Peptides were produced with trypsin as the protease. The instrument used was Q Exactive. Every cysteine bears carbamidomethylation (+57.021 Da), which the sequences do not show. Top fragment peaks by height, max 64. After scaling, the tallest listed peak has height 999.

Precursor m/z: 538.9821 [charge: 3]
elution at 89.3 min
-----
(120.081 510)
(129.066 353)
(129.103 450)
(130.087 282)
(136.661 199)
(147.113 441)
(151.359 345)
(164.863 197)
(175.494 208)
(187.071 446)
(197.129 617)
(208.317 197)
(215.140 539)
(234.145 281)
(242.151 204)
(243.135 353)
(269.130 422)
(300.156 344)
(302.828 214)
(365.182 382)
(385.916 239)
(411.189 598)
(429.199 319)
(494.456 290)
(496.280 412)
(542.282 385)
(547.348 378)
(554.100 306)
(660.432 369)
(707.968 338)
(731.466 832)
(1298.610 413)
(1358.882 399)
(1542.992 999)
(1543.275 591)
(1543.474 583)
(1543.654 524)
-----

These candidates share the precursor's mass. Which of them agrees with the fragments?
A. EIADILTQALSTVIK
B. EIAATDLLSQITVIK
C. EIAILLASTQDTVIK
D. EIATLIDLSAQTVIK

A

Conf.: 99%
Fragment matches:
y(7)	731.466
b(4)-H2O	411.189
a(2)	215.140
y(1)-H2O	129.103
y(1)	147.113
b(5)	542.282
y(5)	547.348
y(6)	660.432
b(2)	243.135
int IAD	300.156
b(4)	429.199
y(1)-NH3	130.087